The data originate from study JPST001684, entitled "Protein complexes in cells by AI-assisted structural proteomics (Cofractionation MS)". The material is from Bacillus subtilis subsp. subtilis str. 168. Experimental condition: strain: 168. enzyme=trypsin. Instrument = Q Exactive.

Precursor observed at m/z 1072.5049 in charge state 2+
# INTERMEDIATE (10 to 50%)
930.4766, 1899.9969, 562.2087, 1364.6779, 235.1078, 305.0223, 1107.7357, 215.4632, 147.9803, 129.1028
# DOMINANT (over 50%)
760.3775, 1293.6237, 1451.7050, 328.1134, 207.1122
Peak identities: 760.3775 [y7], 930.4766 [y9], 1293.6237 [y12], 1364.6779 [y13], 1451.7050 [y14], 235.1078 [b2], 129.1028 [y1-H2O], 562.2087 [b5-H2O], 207.1122 [a2]
Call: SFDETISASFEGIGAQVEEK
Confidence: highly likely, 90%
Theoretical neutral mass: 2142.9957 Da; Error: -0.2 ppm; Protein: Carboxy-terminal processing protease CtpA (ctpA, O34666); Protein positions: 94-113; Species: Bacillus subtilis; Neutral mass: 2142.995 Da; Residues whose order the peaks leave open: S1-F2, D3-I6, S9-E11, G12-I13, G14-K20